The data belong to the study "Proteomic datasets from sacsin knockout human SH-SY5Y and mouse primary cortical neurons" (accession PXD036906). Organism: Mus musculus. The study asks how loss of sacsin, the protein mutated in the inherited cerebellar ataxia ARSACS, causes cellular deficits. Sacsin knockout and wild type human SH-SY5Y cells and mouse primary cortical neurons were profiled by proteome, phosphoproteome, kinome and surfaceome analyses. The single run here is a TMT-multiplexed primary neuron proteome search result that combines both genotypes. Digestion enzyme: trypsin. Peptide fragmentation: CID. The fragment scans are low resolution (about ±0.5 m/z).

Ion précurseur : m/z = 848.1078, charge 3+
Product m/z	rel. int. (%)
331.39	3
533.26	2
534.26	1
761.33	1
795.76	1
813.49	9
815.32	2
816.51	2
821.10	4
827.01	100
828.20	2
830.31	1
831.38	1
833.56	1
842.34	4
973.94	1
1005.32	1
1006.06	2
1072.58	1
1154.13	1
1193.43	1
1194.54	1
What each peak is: 533.26: b3 +(tmt)-TSD, 827.01: b14(2+), 842.34: precursor-18(3+), 534.26: b3 isotope
Best match: (tmt)-TSDVETM(ox)SSQSALALDERK(tmt)
Match confidence: 60%
Precursor neutral mass: 2541.302 Da